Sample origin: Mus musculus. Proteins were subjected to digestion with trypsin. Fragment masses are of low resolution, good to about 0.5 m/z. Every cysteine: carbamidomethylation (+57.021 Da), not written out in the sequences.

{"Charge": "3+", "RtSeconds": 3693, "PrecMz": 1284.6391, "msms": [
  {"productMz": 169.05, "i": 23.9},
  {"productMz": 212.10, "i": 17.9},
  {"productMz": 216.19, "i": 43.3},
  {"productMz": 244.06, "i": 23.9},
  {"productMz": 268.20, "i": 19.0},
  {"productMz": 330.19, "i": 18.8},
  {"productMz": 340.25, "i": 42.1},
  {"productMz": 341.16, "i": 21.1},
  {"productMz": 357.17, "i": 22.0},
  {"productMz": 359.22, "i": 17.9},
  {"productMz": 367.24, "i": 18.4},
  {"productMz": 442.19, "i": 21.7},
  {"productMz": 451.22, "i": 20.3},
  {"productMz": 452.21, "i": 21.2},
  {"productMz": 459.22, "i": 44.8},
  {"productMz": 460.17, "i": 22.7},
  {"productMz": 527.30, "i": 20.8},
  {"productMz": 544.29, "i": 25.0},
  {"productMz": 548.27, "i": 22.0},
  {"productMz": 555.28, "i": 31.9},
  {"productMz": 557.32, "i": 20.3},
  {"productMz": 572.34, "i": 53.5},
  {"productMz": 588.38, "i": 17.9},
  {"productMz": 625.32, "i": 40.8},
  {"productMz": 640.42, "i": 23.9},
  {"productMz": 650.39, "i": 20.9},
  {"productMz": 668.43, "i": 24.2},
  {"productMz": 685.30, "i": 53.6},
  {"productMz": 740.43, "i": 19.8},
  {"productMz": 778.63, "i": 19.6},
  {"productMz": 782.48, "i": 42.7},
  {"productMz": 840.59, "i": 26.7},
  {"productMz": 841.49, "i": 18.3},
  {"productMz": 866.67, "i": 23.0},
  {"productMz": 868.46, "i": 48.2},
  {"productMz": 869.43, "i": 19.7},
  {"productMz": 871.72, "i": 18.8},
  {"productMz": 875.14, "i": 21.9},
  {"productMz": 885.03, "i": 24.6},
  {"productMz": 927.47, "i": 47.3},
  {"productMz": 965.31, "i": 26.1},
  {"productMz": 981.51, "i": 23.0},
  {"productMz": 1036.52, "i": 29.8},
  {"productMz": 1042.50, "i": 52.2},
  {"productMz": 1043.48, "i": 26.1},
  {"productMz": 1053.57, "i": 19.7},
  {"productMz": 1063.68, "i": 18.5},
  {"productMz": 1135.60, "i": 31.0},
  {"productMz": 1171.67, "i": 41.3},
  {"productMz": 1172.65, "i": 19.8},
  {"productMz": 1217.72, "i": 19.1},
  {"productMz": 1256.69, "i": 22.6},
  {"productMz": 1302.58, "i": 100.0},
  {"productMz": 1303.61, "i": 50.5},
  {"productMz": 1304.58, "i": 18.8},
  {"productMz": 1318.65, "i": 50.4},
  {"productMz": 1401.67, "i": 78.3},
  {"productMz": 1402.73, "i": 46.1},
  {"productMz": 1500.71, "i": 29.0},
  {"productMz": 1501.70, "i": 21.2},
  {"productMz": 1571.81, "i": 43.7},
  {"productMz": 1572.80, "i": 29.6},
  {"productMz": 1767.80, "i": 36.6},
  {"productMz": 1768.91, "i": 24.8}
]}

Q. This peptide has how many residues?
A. It contains 35 residues.

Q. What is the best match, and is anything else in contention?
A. SQENILQGFSLPNKEGVDQPVAVVMEDSSQHEALR
P(correct): 0.99

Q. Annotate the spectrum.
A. 359.22 = y3 | 625.32 = y5 | 840.59 = y7 | 927.47 = y8 | 1042.50 = y9 | 1171.67 = y10 | 1302.58 = y11 | 1401.67 = y12 | 1500.71 = y13 | 1571.81 = y14 | 1767.80 = y16 | 216.19 = b2 | 459.22 = b4 | 572.34 = b5 | 685.30 = b6 | 1217.72 = b11 | 442.19 = b4-NH3 | 555.28 = b5-NH3 | 668.43 = b6-NH3 | 544.29 = a5 | 841.49 = y7 M+1 | 1043.48 = y9 M+1 | 1172.65 = y10 M+1 | 1303.61 = y11 M+1 | 1402.73 = y12 M+1 | 1501.70 = y13 M+1 | 1572.80 = y14 M+1 | 1768.91 = y16 M+1

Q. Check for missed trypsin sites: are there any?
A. 1, C-terminal to K14.

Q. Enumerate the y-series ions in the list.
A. y3, y5, y7, y8, y9, y10, y11, y12, y13, y14 and y16.

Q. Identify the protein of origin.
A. Leucine zipper protein 1 (Luzp1, Q8R4U7), residues 612 to 646 (shared; other genes: 1).